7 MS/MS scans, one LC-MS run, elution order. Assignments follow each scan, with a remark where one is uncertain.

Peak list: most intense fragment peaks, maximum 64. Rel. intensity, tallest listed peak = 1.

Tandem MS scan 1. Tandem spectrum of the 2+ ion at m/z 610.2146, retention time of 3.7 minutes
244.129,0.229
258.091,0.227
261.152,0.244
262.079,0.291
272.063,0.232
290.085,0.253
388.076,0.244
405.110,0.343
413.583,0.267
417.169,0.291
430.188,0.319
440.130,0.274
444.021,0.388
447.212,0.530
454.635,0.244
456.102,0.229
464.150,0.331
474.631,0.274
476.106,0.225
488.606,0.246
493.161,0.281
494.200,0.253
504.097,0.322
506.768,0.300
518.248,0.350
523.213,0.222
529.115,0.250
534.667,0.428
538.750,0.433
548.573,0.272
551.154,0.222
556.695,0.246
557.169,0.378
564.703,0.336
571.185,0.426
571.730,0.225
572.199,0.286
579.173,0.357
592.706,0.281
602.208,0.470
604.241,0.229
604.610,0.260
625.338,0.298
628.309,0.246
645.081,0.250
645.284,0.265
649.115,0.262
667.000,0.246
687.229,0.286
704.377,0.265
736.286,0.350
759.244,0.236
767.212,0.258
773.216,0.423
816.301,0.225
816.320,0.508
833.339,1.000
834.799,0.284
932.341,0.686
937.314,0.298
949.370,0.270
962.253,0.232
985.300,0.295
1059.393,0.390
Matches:
1) C(cam)E(-h2o)DPC(cam)EGENK | moderate, 65%
2) C(cam)ED(-h2o)PC(cam)EGENK | very low, 25%
Ions assigned for the first candidate:
244.129,0.229 = y2-NH3+
258.091,0.227 = n/a
261.152,0.244 = y2+
262.079,0.291 = n/a
272.063,0.232 = n/a
290.085,0.253 = n/a
388.076,0.244 = n/a
405.110,0.343 = n/a
413.583,0.267 = n/a
417.169,0.291 = y7++
430.188,0.319 = y4-NH3+
440.130,0.274 = n/a
444.021,0.388 = n/a
447.212,0.530 = y4+
454.635,0.244 = n/a
456.102,0.229 = n/a
464.150,0.331 = n/a
474.631,0.274 = n/a
476.106,0.225 = n/a
488.606,0.246 = n/a
493.161,0.281 = n/a
494.200,0.253 = n/a
504.097,0.322 = n/a
506.768,0.300 = n/a
518.248,0.350 = n/a
523.213,0.222 = n/a
529.115,0.250 = n/a
534.667,0.428 = n/a
538.750,0.433 = n/a
548.573,0.272 = n/a
551.154,0.222 = n/a
556.695,0.246 = n/a
557.169,0.378 = n/a
564.703,0.336 = n/a
571.185,0.426 = n/a
571.730,0.225 = n/a
572.199,0.286 = n/a
579.173,0.357 = n/a
592.706,0.281 = n/a
602.208,0.470 = n/a
604.241,0.229 = n/a
604.610,0.260 = n/a
625.338,0.298 = n/a
628.309,0.246 = n/a
645.081,0.250 = n/a
645.284,0.265 = n/a
649.115,0.262 = n/a
667.000,0.246 = n/a
687.229,0.286 = int(PC(cam)EGEN)
704.377,0.265 = n/a
736.286,0.350 = y6+
759.244,0.236 = n/a
767.212,0.258 = n/a
773.216,0.423 = b6+
816.301,0.225 = n/a
816.320,0.508 = y7-NH3+
833.339,1.000 = y7+
834.799,0.284 = n/a
932.341,0.686 = n/a
937.314,0.298 = n/a
949.370,0.270 = n/a
962.253,0.232 = n/a
985.300,0.295 = n/a
1059.393,0.390 = y9+

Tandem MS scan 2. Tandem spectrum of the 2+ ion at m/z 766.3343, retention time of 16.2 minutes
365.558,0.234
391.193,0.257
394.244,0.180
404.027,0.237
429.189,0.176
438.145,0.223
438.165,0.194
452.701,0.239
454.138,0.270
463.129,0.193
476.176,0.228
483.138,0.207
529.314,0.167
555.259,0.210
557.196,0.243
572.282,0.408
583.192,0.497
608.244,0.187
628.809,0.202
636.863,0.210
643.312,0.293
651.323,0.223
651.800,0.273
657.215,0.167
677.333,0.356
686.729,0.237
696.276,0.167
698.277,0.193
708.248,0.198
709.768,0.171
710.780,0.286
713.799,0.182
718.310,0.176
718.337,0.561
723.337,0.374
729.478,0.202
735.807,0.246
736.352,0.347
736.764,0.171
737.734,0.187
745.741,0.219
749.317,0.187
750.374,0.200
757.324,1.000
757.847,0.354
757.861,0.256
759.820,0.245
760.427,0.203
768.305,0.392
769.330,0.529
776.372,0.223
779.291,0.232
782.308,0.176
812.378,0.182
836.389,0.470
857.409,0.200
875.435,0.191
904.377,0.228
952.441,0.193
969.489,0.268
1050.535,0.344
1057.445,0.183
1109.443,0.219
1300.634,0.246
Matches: unknown

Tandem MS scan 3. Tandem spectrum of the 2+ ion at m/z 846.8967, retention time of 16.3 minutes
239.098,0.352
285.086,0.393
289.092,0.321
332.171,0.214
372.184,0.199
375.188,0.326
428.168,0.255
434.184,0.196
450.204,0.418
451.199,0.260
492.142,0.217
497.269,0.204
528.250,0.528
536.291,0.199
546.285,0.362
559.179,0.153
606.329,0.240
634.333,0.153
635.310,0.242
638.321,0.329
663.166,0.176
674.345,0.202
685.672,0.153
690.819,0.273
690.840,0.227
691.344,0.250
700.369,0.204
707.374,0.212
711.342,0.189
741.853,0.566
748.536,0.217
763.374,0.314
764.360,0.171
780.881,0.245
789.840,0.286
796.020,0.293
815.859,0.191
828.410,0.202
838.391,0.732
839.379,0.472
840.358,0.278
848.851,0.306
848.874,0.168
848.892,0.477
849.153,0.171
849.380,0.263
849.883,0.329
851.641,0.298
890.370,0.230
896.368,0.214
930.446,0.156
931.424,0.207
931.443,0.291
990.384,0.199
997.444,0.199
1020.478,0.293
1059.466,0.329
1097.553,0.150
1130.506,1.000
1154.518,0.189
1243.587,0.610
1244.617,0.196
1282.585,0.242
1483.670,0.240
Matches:
1) NPTHLAQ(deam)QQEPWSR | very low, 35%
Ions assigned:
239.098,0.352 = n/a
285.086,0.393 = n/a
289.092,0.321 = n/a
332.171,0.214 = n/a
372.184,0.199 = n/a
375.188,0.326 = n/a
428.168,0.255 = n/a
434.184,0.196 = n/a
450.204,0.418 = b4+
451.199,0.260 = n/a
492.142,0.217 = n/a
497.269,0.204 = n/a
528.250,0.528 = y4-NH3+
536.291,0.199 = n/a
546.285,0.362 = n/a
559.179,0.153 = n/a
606.329,0.240 = a6+
634.333,0.153 = b6+
635.310,0.242 = n/a
638.321,0.329 = n/a
663.166,0.176 = n/a
674.345,0.202 = n/a
685.672,0.153 = n/a
690.819,0.273 = n/a
690.840,0.227 = y11++
691.344,0.250 = y11++ iso1
700.369,0.204 = n/a
707.374,0.212 = n/a
711.342,0.189 = n/a
741.853,0.566 = n/a
748.536,0.217 = n/a
763.374,0.314 = b7+
764.360,0.171 = n/a
780.881,0.245 = y13-H2O++
789.840,0.286 = n/a
796.020,0.293 = n/a
815.859,0.191 = n/a
828.410,0.202 = n/a
838.391,0.732 = precursor-NH3++
839.379,0.472 = n/a
840.358,0.278 = n/a
848.851,0.306 = n/a
848.874,0.168 = n/a
848.892,0.477 = n/a
849.153,0.171 = n/a
849.380,0.263 = n/a
849.883,0.329 = n/a
851.641,0.298 = n/a
890.370,0.230 = n/a
896.368,0.214 = n/a
930.446,0.156 = y7+
931.424,0.207 = n/a
931.443,0.291 = n/a
990.384,0.199 = n/a
997.444,0.199 = n/a
1020.478,0.293 = n/a
1059.466,0.329 = y8+
1097.553,0.150 = n/a
1130.506,1.000 = y9+
1154.518,0.189 = n/a
1243.587,0.610 = y10+
1244.617,0.196 = n/a
1282.585,0.242 = n/a
1483.670,0.240 = n/a

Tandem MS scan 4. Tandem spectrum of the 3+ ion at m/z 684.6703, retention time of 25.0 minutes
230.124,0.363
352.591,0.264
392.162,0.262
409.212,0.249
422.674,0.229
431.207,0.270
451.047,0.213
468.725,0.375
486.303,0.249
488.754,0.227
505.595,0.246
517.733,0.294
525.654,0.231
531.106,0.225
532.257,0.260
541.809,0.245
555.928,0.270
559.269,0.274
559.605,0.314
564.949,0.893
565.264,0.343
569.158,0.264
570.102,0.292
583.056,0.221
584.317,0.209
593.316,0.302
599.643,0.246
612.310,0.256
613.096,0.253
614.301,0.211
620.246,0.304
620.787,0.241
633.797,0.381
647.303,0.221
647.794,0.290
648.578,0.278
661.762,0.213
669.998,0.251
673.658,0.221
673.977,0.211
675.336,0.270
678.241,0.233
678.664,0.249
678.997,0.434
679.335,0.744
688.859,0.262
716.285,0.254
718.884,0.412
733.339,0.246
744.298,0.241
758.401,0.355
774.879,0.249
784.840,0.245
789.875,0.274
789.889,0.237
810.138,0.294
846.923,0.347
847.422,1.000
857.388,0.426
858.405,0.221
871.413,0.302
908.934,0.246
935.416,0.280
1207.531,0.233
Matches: no confident match

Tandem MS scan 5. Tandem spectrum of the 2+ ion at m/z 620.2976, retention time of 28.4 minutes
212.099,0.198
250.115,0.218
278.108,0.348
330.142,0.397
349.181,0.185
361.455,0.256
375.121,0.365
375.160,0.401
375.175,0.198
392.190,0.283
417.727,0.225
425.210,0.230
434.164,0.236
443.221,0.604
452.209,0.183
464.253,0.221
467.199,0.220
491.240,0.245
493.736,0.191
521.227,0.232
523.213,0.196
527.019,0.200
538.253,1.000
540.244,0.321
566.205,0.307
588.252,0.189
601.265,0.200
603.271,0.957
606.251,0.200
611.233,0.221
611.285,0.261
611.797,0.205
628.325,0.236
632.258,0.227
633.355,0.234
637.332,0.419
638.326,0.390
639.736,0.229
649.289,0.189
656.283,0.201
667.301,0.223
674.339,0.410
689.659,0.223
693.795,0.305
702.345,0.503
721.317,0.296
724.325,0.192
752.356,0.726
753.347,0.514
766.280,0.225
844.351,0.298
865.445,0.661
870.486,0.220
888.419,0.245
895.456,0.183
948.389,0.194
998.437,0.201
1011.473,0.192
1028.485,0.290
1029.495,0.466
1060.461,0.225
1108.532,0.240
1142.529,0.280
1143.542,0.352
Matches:
1) PNYLDVYNNK | very high, 99%
Ions assigned:
212.099,0.198 = b2+
250.115,0.218 = n/a
278.108,0.348 = n/a
330.142,0.397 = n/a
349.181,0.185 = n/a
361.455,0.256 = n/a
375.121,0.365 = n/a
375.160,0.401 = b3+
375.175,0.198 = n/a
392.190,0.283 = n/a
417.727,0.225 = n/a
425.210,0.230 = n/a
434.164,0.236 = n/a
443.221,0.604 = n/a
452.209,0.183 = n/a
464.253,0.221 = n/a
467.199,0.220 = n/a
491.240,0.245 = int(YLDV)
493.736,0.191 = n/a
521.227,0.232 = y4-NH3+
523.213,0.196 = n/a
527.019,0.200 = n/a
538.253,1.000 = y4+
540.244,0.321 = n/a
566.205,0.307 = n/a
588.252,0.189 = n/a
601.265,0.200 = n/a
603.271,0.957 = b5+
606.251,0.200 = n/a
611.233,0.221 = n/a
611.285,0.261 = precursor-H2O++
611.797,0.205 = precursor-NH3++
628.325,0.236 = n/a
632.258,0.227 = n/a
633.355,0.234 = n/a
637.332,0.419 = y5+
638.326,0.390 = n/a
639.736,0.229 = n/a
649.289,0.189 = n/a
656.283,0.201 = n/a
667.301,0.223 = n/a
674.339,0.410 = a6+
689.659,0.223 = n/a
693.795,0.305 = n/a
702.345,0.503 = b6+
721.317,0.296 = n/a
724.325,0.192 = n/a
752.356,0.726 = y6+
753.347,0.514 = n/a
766.280,0.225 = n/a
844.351,0.298 = n/a
865.445,0.661 = y7+
870.486,0.220 = n/a
888.419,0.245 = n/a
895.456,0.183 = n/a
948.389,0.194 = n/a
998.437,0.201 = n/a
1011.473,0.192 = y8-NH3+
1028.485,0.290 = y8+
1029.495,0.466 = n/a
1060.461,0.225 = n/a
1108.532,0.240 = n/a
1142.529,0.280 = y9+
1143.542,0.352 = n/a

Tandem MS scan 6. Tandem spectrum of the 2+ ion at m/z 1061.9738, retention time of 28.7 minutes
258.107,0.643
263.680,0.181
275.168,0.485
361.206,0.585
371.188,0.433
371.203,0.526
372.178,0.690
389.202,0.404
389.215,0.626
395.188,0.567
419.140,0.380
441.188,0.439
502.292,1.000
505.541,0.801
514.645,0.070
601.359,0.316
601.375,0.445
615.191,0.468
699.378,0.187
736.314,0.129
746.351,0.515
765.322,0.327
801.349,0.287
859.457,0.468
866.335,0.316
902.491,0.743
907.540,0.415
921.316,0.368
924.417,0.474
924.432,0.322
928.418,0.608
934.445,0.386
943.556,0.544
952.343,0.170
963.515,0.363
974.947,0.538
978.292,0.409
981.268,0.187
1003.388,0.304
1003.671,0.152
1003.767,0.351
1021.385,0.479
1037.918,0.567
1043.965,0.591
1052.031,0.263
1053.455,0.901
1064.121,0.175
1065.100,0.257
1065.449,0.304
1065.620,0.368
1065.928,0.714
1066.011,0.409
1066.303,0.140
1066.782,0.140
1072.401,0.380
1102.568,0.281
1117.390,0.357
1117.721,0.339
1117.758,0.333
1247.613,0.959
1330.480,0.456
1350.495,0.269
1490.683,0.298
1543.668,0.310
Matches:
1) SSTIN(deam)EEDGSSEEGVVINAGK | moderate, 80%
Ions assigned:
258.107,0.643 = b3-H2O+
263.680,0.181 = n/a
275.168,0.485 = y3+
361.206,0.585 = a4+
371.188,0.433 = b4-H2O+
371.203,0.526 = y4-H2O+
372.178,0.690 = n/a
389.202,0.404 = b4+
389.215,0.626 = y4+
395.188,0.567 = n/a
419.140,0.380 = n/a
441.188,0.439 = n/a
502.292,1.000 = y5+
505.541,0.801 = n/a
514.645,0.070 = n/a
601.359,0.316 = n/a
601.375,0.445 = y6+
615.191,0.468 = n/a
699.378,0.187 = n/a
736.314,0.129 = n/a
746.351,0.515 = n/a
765.322,0.327 = n/a
801.349,0.287 = y16-H2O++
859.457,0.468 = n/a
866.335,0.316 = n/a
902.491,0.743 = n/a
907.540,0.415 = n/a
921.316,0.368 = n/a
924.417,0.474 = n/a
924.432,0.322 = y18++
928.418,0.608 = n/a
934.445,0.386 = n/a
943.556,0.544 = n/a
952.343,0.170 = n/a
963.515,0.363 = n/a
974.947,0.538 = y19++
978.292,0.409 = n/a
981.268,0.187 = n/a
1003.388,0.304 = b10-H2O+
1003.671,0.152 = n/a
1003.767,0.351 = n/a
1021.385,0.479 = b10+
1037.918,0.567 = n/a
1043.965,0.591 = n/a
1052.031,0.263 = n/a
1053.455,0.901 = precursor-NH3++
1064.121,0.175 = n/a
1065.100,0.257 = n/a
1065.449,0.304 = n/a
1065.620,0.368 = n/a
1065.928,0.714 = n/a
1066.011,0.409 = n/a
1066.303,0.140 = n/a
1066.782,0.140 = n/a
1072.401,0.380 = n/a
1102.568,0.281 = y11+
1117.390,0.357 = n/a
1117.721,0.339 = n/a
1117.758,0.333 = n/a
1247.613,0.959 = n/a
1330.480,0.456 = n/a
1350.495,0.269 = n/a
1490.683,0.298 = y15+
1543.668,0.310 = n/a

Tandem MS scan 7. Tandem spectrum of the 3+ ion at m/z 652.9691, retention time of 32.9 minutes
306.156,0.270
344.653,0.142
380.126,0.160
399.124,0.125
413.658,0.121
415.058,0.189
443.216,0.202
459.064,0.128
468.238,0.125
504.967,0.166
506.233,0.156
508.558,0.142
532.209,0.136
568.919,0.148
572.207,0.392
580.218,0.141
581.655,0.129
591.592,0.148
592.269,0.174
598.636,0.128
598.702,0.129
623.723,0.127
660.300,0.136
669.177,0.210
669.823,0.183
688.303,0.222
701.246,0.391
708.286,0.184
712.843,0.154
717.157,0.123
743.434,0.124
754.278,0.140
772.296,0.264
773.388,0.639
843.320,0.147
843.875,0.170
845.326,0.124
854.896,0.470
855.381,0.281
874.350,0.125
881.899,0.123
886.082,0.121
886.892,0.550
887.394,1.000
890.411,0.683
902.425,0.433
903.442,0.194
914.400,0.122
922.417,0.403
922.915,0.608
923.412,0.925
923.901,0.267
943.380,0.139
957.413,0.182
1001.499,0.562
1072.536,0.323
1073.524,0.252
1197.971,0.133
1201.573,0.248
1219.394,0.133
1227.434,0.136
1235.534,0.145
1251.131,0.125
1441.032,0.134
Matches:
1) IASEM(ox)AHEAVELT(-h2o)AAEMR | high, 85%
Ions assigned:
306.156,0.270 = y2+
344.653,0.142 = n/a
380.126,0.160 = n/a
399.124,0.125 = n/a
413.658,0.121 = n/a
415.058,0.189 = n/a
443.216,0.202 = n/a
459.064,0.128 = n/a
468.238,0.125 = n/a
504.967,0.166 = n/a
506.233,0.156 = y4+
508.558,0.142 = n/a
532.209,0.136 = n/a
568.919,0.148 = n/a
572.207,0.392 = n/a
580.218,0.141 = n/a
581.655,0.129 = n/a
591.592,0.148 = y16+++
592.269,0.174 = n/a
598.636,0.128 = n/a
598.702,0.129 = n/a
623.723,0.127 = n/a
660.300,0.136 = y6+
669.177,0.210 = n/a
669.823,0.183 = y12++
688.303,0.222 = n/a
701.246,0.391 = n/a
708.286,0.184 = n/a
712.843,0.154 = n/a
717.157,0.123 = n/a
743.434,0.124 = n/a
754.278,0.140 = n/a
772.296,0.264 = n/a
773.388,0.639 = y7+
843.320,0.147 = n/a
843.875,0.170 = n/a
845.326,0.124 = n/a
854.896,0.470 = y16-CH4SO++
855.381,0.281 = n/a
874.350,0.125 = n/a
881.899,0.123 = n/a
886.082,0.121 = n/a
886.892,0.550 = y16++
887.394,1.000 = y16++ iso1
890.411,0.683 = y17-CH4SO++
902.425,0.433 = y8+
903.442,0.194 = n/a
914.400,0.122 = n/a
922.417,0.403 = y17++
922.915,0.608 = y17++ iso1
923.412,0.925 = y17++ iso2
923.901,0.267 = n/a
943.380,0.139 = n/a
957.413,0.182 = n/a
1001.499,0.562 = y9+
1072.536,0.323 = y10+
1073.524,0.252 = n/a
1197.971,0.133 = n/a
1201.573,0.248 = y11+
1219.394,0.133 = n/a
1227.434,0.136 = n/a
1235.534,0.145 = n/a
1251.131,0.125 = n/a
1441.032,0.134 = n/a

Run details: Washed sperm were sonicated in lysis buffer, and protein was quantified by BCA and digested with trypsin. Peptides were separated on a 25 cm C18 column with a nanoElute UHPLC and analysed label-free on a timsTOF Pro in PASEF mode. Sample details: organism: Macaca fascicularis; material: sperm. Proteins were subjected to digestion with trypsin. Analysis was carried out on timsTOF Pro.